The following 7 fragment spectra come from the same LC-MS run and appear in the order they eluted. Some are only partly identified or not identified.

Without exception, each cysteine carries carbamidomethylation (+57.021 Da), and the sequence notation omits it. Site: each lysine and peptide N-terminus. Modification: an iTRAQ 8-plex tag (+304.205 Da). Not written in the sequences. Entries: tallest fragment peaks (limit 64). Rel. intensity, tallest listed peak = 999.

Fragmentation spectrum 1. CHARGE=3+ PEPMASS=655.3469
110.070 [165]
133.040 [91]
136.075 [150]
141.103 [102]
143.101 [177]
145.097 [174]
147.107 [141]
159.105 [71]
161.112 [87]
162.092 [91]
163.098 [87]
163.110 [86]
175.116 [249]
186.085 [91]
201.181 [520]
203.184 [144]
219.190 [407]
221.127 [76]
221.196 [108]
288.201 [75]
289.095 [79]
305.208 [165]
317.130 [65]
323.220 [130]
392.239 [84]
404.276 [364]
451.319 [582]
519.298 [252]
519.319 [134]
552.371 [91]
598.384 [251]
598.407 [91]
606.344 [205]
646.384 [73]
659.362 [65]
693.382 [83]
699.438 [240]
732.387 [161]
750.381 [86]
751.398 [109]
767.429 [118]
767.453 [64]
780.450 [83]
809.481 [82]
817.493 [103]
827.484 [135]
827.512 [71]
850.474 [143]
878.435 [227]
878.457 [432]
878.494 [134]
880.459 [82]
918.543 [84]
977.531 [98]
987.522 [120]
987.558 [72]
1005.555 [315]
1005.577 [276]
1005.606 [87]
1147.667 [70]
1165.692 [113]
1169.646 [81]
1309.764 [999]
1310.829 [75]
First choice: VDSSGQVCGATFK
Conf.: 0.99
Alternatives: none found
Modifications: only the fixed ones
Intensity explained: 31%
Bonds covered: 11 of 12
Precursor neutral mass: 1963.019 Da
Ions assigned:
110.070 [165] [?]
133.040 [91] [?]
136.075 [150] [?]
141.103 [102] [?]
143.101 [177] [?]
145.097 [174] [?]
147.107 [141] [?]
159.105 [71] [?]
161.112 [87] [?]
162.092 [91] [?]
163.098 [87] [?]
163.110 [86] [?]
175.116 [249] [?]
186.085 [91] [?]
201.181 [520] [?]
203.184 [144] [?]
219.190 [407] [?]
221.127 [76] [?]
221.196 [108] [?]
288.201 [75] [?]
289.095 [79] [int. CGA]
305.208 [165] [?]
317.130 [65] [int. VCG]
323.220 [130] [?]
392.239 [84] [?]
404.276 [364] [b1]
451.319 [582] [y1]
519.298 [252] [b2]
519.319 [134] [?]
552.371 [91] [?]
598.384 [251] [y2]
598.407 [91] [?]
606.344 [205] [b3]
646.384 [73] [?]
659.362 [65] [?]
693.382 [83] [b4]
699.438 [240] [y3]
732.387 [161] [b5-H2O]
750.381 [86] [b5]
751.398 [109] [?]
767.429 [118] [?]
767.453 [64] [?]
780.450 [83] [?]
809.481 [82] [y5-H2O]
817.493 [103] [?]
827.484 [135] [y5]
827.512 [71] [?]
850.474 [143] [?]
878.435 [227] [?]
878.457 [432] [b6]
878.494 [134] [?]
880.459 [82] [?]
918.543 [84] [?]
977.531 [98] [b7]
987.522 [120] [y6]
987.558 [72] [?]
1005.555 [315] [?]
1005.577 [276] [?]
1005.606 [87] [?]
1147.667 [70] [?]
1165.692 [113] [?]
1169.646 [81] [?]
1309.764 [999] [?]
1310.829 [75] [?]

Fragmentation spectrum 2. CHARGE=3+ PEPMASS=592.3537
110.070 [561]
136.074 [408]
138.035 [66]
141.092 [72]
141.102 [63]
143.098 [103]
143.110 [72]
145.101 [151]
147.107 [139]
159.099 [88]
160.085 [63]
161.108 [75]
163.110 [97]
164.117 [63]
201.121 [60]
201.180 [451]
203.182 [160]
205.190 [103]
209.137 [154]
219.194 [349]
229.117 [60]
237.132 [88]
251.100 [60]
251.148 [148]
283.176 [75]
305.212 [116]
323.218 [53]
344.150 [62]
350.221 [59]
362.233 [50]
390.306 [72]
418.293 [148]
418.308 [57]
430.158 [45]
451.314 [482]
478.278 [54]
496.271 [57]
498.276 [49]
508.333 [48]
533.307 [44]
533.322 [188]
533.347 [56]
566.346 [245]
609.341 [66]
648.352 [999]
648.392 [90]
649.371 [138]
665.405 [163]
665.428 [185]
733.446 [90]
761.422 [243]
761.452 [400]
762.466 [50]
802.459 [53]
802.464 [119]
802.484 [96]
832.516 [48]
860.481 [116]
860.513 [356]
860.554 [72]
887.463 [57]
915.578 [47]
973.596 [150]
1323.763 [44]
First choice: IDDIVIHVDK
Conf.: 0.99
Alternatives: none found
Modifications: only the fixed ones
Intensity explained: 48%
Bonds covered: 9 of 9
Precursor neutral mass: 1774.039 Da
Ions assigned:
110.070 [561] [immonium H]
136.074 [408] [?]
138.035 [66] [?]
141.092 [72] [?]
141.102 [63] [?]
143.098 [103] [?]
143.110 [72] [?]
145.101 [151] [?]
147.107 [139] [?]
159.099 [88] [?]
160.085 [63] [?]
161.108 [75] [?]
163.110 [97] [?]
164.117 [63] [?]
201.121 [60] [int. DI-CO]
201.180 [451] [?]
203.182 [160] [?]
205.190 [103] [?]
209.137 [154] [int. HV-CO]
219.194 [349] [?]
229.117 [60] [int. DI]
237.132 [88] [int. HV]
251.100 [60] [?]
251.148 [148] [int. IH]
283.176 [75] [?]
305.212 [116] [cleaved tag]
323.218 [53] [?]
344.150 [62] [?]
350.221 [59] [?]
362.233 [50] [?]
390.306 [72] [a1]
418.293 [148] [b1]
418.308 [57] [?]
430.158 [45] [?]
451.314 [482] [y1]
478.278 [54] [?]
496.271 [57] [?]
498.276 [49] [?]
508.333 [48] [?]
533.307 [44] [?]
533.322 [188] [b2]
533.347 [56] [?]
566.346 [245] [y2]
609.341 [66] [?]
648.352 [999] [b3]
648.392 [90] [y3-NH3]
649.371 [138] [?]
665.405 [163] [y3]
665.428 [185] [?]
733.446 [90] [?]
761.422 [243] [b4]
761.452 [400] [?]
762.466 [50] [?]
802.459 [53] [?]
802.464 [119] [y4]
802.484 [96] [?]
832.516 [48] [?]
860.481 [116] [?]
860.513 [356] [b5]
860.554 [72] [?]
887.463 [57] [?]
915.578 [47] [?]
973.596 [150] [b6]
1323.763 [44] [?]

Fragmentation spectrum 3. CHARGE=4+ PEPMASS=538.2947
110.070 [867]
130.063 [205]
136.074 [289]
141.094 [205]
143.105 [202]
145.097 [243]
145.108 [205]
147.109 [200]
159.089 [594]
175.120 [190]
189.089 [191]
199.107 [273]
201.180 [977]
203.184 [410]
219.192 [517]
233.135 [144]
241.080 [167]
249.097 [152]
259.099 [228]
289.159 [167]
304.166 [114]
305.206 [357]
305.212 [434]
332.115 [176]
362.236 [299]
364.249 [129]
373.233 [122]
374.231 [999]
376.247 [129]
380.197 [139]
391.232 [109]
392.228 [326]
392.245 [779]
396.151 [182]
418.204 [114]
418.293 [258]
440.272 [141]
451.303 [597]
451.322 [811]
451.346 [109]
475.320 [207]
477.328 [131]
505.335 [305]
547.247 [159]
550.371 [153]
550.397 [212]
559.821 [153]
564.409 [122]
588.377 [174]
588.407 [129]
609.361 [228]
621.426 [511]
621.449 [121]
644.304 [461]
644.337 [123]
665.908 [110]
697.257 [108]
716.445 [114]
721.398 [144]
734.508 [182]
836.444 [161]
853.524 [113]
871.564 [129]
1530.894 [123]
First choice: SLTNDWEEHLAVK
Conf.: 0.99
Alternatives: none found
Modifications: only the fixed ones
Intensity explained: 33%
Bonds covered: 7 of 12
Precursor neutral mass: 2149.150 Da
Ions assigned:
110.070 [867] [immonium H]
130.063 [205] [?]
136.074 [289] [?]
141.094 [205] [?]
143.105 [202] [?]
145.097 [243] [?]
145.108 [205] [?]
147.109 [200] [?]
159.089 [594] [immonium W]
175.120 [190] [?]
189.089 [191] [?]
199.107 [273] [?]
201.180 [977] [?]
203.184 [410] [?]
219.192 [517] [?]
233.135 [144] [?]
241.080 [167] [?]
249.097 [152] [?]
259.099 [228] [?]
289.159 [167] [?]
304.166 [114] [?]
305.206 [357] [?]
305.212 [434] [cleaved tag]
332.115 [176] [?]
362.236 [299] [?]
364.249 [129] [a1]
373.233 [122] [?]
374.231 [999] [?]
376.247 [129] [?]
380.197 [139] [int. EHL]
391.232 [109] [?]
392.228 [326] [?]
392.245 [779] [b1]
396.151 [182] [int. EEH]
418.204 [114] [?]
418.293 [258] [?]
440.272 [141] [?]
451.303 [597] [?]
451.322 [811] [y1]
451.346 [109] [?]
475.320 [207] [?]
477.328 [131] [a2]
505.335 [305] [b2]
547.247 [159] [?]
550.371 [153] [?]
550.397 [212] [y2]
559.821 [153] [?]
564.409 [122] [?]
588.377 [174] [b3-H2O]
588.407 [129] [?]
609.361 [228] [?]
621.426 [511] [y3]
621.449 [121] [?]
644.304 [461] [?]
644.337 [123] [?]
665.908 [110] [?]
697.257 [108] [?]
716.445 [114] [?]
721.398 [144] [?]
734.508 [182] [y4]
836.444 [161] [?]
853.524 [113] [?]
871.564 [129] [y5]
1530.894 [123] [?]

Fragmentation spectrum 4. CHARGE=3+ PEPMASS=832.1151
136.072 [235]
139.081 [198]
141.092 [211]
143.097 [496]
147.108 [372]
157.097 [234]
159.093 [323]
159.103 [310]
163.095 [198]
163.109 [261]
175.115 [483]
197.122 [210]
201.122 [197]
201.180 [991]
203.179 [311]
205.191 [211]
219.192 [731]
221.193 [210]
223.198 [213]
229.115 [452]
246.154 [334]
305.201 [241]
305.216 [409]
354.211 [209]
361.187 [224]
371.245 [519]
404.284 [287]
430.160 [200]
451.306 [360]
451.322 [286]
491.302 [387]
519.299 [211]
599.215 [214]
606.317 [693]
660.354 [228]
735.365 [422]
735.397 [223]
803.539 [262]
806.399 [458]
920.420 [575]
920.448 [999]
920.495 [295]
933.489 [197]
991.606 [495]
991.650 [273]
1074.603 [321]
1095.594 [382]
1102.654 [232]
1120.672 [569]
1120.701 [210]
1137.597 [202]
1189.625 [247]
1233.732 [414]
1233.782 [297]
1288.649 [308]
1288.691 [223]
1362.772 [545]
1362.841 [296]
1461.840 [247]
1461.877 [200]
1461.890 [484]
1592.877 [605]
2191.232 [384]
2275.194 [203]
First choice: WDEANIVEIESTKPVR
Conf.: 0.99
Alternatives: none found
Modifications: only the fixed ones
Intensity explained: 29%
Bonds covered: 11 of 15
Precursor neutral mass: 2493.323 Da
Ions assigned:
136.072 [235] [?]
139.081 [198] [?]
141.092 [211] [?]
143.097 [496] [?]
147.108 [372] [?]
157.097 [234] [?]
159.093 [323] [immonium W]
159.103 [310] [?]
163.095 [198] [?]
163.109 [261] [?]
175.115 [483] [?]
197.122 [210] [?]
201.122 [197] [?]
201.180 [991] [?]
203.179 [311] [?]
205.191 [211] [?]
219.192 [731] [?]
221.193 [210] [?]
223.198 [213] [?]
229.115 [452] [?]
246.154 [334] [?]
305.201 [241] [?]
305.216 [409] [?]
354.211 [209] [y3-NH3]
361.187 [224] [?]
371.245 [519] [y3]
404.284 [287] [?]
430.160 [200] [?]
451.306 [360] [?]
451.322 [286] [?]
491.302 [387] [?]
519.299 [211] [?]
599.215 [214] [?]
606.317 [693] [b2]
660.354 [228] [?]
735.365 [422] [b3]
735.397 [223] [?]
803.539 [262] [y4]
806.399 [458] [b4]
920.420 [575] [?]
920.448 [999] [b5]
920.495 [295] [?]
933.489 [197] [?]
991.606 [495] [y6]
991.650 [273] [?]
1074.603 [321] [?]
1095.594 [382] [?]
1102.654 [232] [y7-H2O]
1120.672 [569] [y7]
1120.701 [210] [?]
1137.597 [202] [?]
1189.625 [247] [?]
1233.732 [414] [y8]
1233.782 [297] [?]
1288.649 [308] [?]
1288.691 [223] [?]
1362.772 [545] [y9]
1362.841 [296] [?]
1461.840 [247] [y10]
1461.877 [200] [?]
1461.890 [484] [?]
1592.877 [605] [?]
2191.232 [384] [?]
2275.194 [203] [?]

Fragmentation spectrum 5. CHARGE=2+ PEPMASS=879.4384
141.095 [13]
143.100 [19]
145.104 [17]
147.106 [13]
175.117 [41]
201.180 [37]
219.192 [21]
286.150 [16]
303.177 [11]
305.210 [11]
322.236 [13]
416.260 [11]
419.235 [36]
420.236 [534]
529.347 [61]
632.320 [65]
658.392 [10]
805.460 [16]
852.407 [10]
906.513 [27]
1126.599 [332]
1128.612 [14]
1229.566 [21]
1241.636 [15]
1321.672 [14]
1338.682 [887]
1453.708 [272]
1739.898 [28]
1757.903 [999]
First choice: DPDGYTFELIQR
Conf.: 0.99
Alternatives: none found
Modifications: only the fixed ones
Intensity explained: 86%
Bonds covered: 10 of 11
Precursor neutral mass: 1756.862 Da
Ions assigned:
141.095 [13] [?]
143.100 [19] [?]
145.104 [17] [?]
147.106 [13] [?]
175.117 [41] [y1]
201.180 [37] [?]
219.192 [21] [?]
286.150 [16] [y2-NH3]
303.177 [11] [y2]
305.210 [11] [?]
322.236 [13] [?]
416.260 [11] [y3]
419.235 [36] [?]
420.236 [534] [b1]
529.347 [61] [y4]
632.320 [65] [b3]
658.392 [10] [y5]
805.460 [16] [y6]
852.407 [10] [b5]
906.513 [27] [y7]
1126.599 [332] [y9]
1128.612 [14] [?]
1229.566 [21] [b8]
1241.636 [15] [y10]
1321.672 [14] [?]
1338.682 [887] [y11]
1453.708 [272] [?]
1739.898 [28] [?]
1757.903 [999] [precursor]

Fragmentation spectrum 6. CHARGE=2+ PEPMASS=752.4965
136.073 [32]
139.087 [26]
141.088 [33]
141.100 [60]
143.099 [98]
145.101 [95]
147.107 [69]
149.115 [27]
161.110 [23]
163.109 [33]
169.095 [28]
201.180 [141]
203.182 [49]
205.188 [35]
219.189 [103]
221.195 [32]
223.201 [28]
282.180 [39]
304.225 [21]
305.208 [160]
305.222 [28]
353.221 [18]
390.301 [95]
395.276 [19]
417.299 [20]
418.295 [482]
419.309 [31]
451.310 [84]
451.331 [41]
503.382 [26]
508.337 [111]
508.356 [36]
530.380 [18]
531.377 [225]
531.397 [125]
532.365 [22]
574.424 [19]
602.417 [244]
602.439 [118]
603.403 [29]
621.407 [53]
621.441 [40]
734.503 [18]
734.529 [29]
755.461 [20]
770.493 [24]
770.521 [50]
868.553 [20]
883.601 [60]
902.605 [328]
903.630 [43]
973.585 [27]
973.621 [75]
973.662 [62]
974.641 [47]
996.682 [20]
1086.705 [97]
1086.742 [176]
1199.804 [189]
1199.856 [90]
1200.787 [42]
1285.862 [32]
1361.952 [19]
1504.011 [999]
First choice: IIAPALIGK
Conf.: 0.70
Alternatives: IIAPALLGK (confidence 0.30)
The sequence fits with Ile and with Leu.
Precursor neutral mass: 1502.978 Da
Ions assigned, taking the likeliest candidate:
136.073 [32] [?]
139.087 [26] [?]
141.088 [33] [?]
141.100 [60] [?]
143.099 [98] [?]
145.101 [95] [?]
147.107 [69] [?]
149.115 [27] [?]
161.110 [23] [?]
163.109 [33] [?]
169.095 [28] [?]
201.180 [141] [?]
203.182 [49] [?]
205.188 [35] [?]
219.189 [103] [?]
221.195 [32] [?]
223.201 [28] [?]
282.180 [39] [int. IAP]
304.225 [21] [?]
305.208 [160] [cleaved tag]
305.222 [28] [?]
353.221 [18] [?]
390.301 [95] [a1]
395.276 [19] [?]
417.299 [20] [?]
418.295 [482] [b1]
419.309 [31] [?]
451.310 [84] [y1]
451.331 [41] [?]
503.382 [26] [a2]
508.337 [111] [y2]
508.356 [36] [?]
530.380 [18] [?]
531.377 [225] [b2]
531.397 [125] [?]
532.365 [22] [?]
574.424 [19] [a3]
602.417 [244] [b3]
602.439 [118] [?]
603.403 [29] [?]
621.407 [53] [?]
621.441 [40] [?]
734.503 [18] [y4]
734.529 [29] [?]
755.461 [20] [?]
770.493 [24] [?]
770.521 [50] [b5]
868.553 [20] [?]
883.601 [60] [b6]
902.605 [328] [y6]
903.630 [43] [?]
973.585 [27] [?]
973.621 [75] [y7]
973.662 [62] [?]
974.641 [47] [?]
996.682 [20] [b7]
1086.705 [97] [y8]
1086.742 [176] [?]
1199.804 [189] [?]
1199.856 [90] [?]
1200.787 [42] [?]
1285.862 [32] [?]
1361.952 [19] [?]
1504.011 [999] [precursor]

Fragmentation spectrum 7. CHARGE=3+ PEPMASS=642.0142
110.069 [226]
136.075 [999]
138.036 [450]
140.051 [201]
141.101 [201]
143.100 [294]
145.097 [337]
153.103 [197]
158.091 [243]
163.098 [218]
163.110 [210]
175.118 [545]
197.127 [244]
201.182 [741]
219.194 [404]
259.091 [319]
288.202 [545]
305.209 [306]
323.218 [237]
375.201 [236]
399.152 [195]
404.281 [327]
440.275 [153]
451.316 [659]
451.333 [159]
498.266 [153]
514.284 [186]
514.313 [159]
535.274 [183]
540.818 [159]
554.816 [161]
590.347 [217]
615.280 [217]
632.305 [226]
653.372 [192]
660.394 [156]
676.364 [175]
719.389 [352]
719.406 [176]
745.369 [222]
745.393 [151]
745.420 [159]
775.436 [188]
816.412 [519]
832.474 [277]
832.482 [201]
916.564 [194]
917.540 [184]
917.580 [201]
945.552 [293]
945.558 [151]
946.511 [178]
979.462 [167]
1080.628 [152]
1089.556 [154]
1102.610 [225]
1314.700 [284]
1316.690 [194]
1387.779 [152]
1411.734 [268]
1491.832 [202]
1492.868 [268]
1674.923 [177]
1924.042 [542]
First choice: REELLYALQEAER
Conf.: 0.99
Alternatives: none found
Modifications: only the fixed ones
Intensity explained: 29%
Bonds covered: 9 of 12
Precursor neutral mass: 1923.021 Da
Ions assigned:
110.069 [226] [?]
136.075 [999] [immonium Y]
138.036 [450] [?]
140.051 [201] [?]
141.101 [201] [?]
143.100 [294] [?]
145.097 [337] [?]
153.103 [197] [?]
158.091 [243] [y1-NH3]
163.098 [218] [?]
163.110 [210] [?]
175.118 [545] [y1]
197.127 [244] [?]
201.182 [741] [?]
219.194 [404] [?]
259.091 [319] [?]
288.202 [545] [?]
305.209 [306] [?]
323.218 [237] [?]
375.201 [236] [y3]
399.152 [195] [?]
404.281 [327] [?]
440.275 [153] [?]
451.316 [659] [?]
451.333 [159] [?]
498.266 [153] [?]
514.284 [186] [?]
514.313 [159] [?]
535.274 [183] [?]
540.818 [159] [?]
554.816 [161] [b6^2+]
590.347 [217] [b2]
615.280 [217] [y5-NH3]
632.305 [226] [y5]
653.372 [192] [?]
660.394 [156] [?]
676.364 [175] [?]
719.389 [352] [?]
719.406 [176] [b3]
745.369 [222] [?]
745.393 [151] [y6]
745.420 [159] [?]
775.436 [188] [b10^2+]
816.412 [519] [y7]
832.474 [277] [?]
832.482 [201] [b4]
916.564 [194] [?]
917.540 [184] [?]
917.580 [201] [?]
945.552 [293] [?]
945.558 [151] [b5]
946.511 [178] [?]
979.462 [167] [?]
1080.628 [152] [?]
1089.556 [154] [?]
1102.610 [225] [?]
1314.700 [284] [?]
1316.690 [194] [y11-H2O]
1387.779 [152] [?]
1411.734 [268] [?]
1491.832 [202] [?]
1492.868 [268] [?]
1674.923 [177] [?]
1924.042 [542] [precursor]

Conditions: Sample source (organism): Arachis hypogaea. The sample: run type: fraction series; material: shell; extract: high-pH reversed-phase peptide fraction; itraq channels: mixed treatment conditions. The enzyme used for digestion was trypsin. Data were collected on TripleTOF 5600.